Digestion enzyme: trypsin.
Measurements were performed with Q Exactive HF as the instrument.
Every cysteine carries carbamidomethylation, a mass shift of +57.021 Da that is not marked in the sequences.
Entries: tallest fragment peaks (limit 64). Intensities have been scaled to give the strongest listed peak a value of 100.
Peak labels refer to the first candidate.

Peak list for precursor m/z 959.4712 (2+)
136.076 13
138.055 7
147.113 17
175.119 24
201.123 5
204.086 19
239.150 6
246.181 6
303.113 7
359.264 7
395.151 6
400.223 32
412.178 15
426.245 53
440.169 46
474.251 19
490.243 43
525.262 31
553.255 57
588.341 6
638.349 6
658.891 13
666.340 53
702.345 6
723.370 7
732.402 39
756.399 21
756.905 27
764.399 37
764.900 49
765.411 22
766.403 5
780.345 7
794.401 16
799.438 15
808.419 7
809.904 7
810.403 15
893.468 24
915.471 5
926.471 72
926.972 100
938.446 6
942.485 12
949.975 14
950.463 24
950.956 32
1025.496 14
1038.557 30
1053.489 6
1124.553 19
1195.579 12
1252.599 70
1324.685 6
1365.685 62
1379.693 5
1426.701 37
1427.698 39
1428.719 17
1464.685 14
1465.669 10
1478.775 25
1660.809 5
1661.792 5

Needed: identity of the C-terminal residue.
Lysine, symbol K.

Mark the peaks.
ion	m/z
imm(Y)	136.076
y1	147.113
y2	246.181
b3	303.113
y3	359.264
a4	412.178
b4	440.169
a5	525.262
b5	553.255
y5	588.341
a6	638.349
b6	666.340
b7	723.370
a8	766.403
b14++	780.345
b8	794.401
y14++	808.419
b9	893.468
p-H2O++	950.463
p-NH3++	950.956
b10	1053.489
y9	1124.553
y10	1195.579
y11	1252.599
y12	1365.685
y13	1478.775

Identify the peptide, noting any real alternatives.
CAAHLIGAVCNYNDLVK (almost certain, 99%)

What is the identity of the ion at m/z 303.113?
Peak at m/z 303.113, assigned b3: the first 3 residues (CAA), charge 1+.

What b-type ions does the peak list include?
b3, b4, b5, b6, b7, b8, b9, b10 and b14.

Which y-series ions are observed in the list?
y1, y2, y3, y5, y9, y10, y11, y12, y13 and y14.

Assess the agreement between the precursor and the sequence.
The calculated value is m/z 959.4691, and the resulting error is +2.2 ppm.